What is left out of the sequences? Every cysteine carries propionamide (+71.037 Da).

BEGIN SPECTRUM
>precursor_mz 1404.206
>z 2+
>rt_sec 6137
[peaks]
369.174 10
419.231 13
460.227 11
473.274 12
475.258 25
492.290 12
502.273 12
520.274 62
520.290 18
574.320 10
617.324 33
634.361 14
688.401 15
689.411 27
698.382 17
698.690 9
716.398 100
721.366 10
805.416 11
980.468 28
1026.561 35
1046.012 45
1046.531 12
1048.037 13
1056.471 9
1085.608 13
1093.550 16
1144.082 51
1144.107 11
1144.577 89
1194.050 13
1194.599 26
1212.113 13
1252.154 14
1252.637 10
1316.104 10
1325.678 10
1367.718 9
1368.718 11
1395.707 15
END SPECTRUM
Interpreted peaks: b4 419.231, b5-H2O 502.273, b5 520.274, b6 617.324, a7 688.401, a7 iso1 689.411, b7-H2O 698.382, b7 716.398, y7 721.366, y9 980.468, b11 1026.561, y21++ 1046.012, y10 1093.550, y23++ 1144.082, y23++ iso1 1144.577, y24++ 1194.599
Peptide: ASFITPVPGGVGPMTVAMLMQSTVESAK via the M+1 peak (fair, 70%) / another sequence or form (speculative, 30%)
Observed mass: 2806.397 Da (M+1 peak)

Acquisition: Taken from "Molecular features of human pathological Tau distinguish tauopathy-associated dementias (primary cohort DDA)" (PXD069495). This sample is of Homo sapiens origin. Sample details: material: cerebral cortex; clinical group: chronic traumatic encephalopathy; extract: sarkosyl-insoluble fraction. Proteolysis was carried out with trypsin. Instrument | timsTOF Pro.